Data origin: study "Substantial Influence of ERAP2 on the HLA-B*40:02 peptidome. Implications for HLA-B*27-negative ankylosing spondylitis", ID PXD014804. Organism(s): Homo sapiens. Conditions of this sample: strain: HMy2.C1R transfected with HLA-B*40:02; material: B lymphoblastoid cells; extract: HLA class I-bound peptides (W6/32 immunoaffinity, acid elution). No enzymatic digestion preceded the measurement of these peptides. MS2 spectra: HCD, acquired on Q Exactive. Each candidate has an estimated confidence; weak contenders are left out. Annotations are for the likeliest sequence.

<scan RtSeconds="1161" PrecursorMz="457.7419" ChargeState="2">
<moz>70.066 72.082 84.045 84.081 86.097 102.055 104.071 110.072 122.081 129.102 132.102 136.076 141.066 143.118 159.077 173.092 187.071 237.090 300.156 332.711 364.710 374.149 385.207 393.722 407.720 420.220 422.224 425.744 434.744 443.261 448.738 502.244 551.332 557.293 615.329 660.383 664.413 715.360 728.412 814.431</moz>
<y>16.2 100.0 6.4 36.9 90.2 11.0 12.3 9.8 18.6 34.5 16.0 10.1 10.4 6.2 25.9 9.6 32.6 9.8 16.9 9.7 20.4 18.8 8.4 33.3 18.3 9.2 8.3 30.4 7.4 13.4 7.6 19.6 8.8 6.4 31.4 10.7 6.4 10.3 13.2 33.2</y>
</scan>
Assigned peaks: 84.045 -> immonium E-H2O; 84.081 -> immonium K-NH3; 86.097 -> immonium L/I; 102.055 -> immonium E; 110.072 -> immonium H; 159.077 -> a2; 173.092 -> y2-CH4SO; 187.071 -> b2; 237.090 -> y2; 300.156 -> b3; 332.711 -> y6-CH4SO++; 364.710 -> y6++; 374.149 -> y3; 425.744 -> precursor-CH4SO++; 448.738 -> precursor-H2O++; 502.244 -> y4; 551.332 -> y5-CH4SO; 615.329 -> y5; 660.383 -> b6-H2O; 664.413 -> y6-CH4SO; 728.412 -> y6
Possible sequences:
1. GEIIKHM(+15.99)A - high, 99%
Modifications: oxidation on M7
Chemical formula: C39H67N11O12S
Mass error: +0.1 ppm
Matched intensity: 53%
Bond coverage: 5 of 7
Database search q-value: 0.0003
Protein match: AP-3 complex subunit beta-1 (AP3B1, O00203)
Protein positions: 477-484
Stretches of unproven order: G1-E2, M7-A8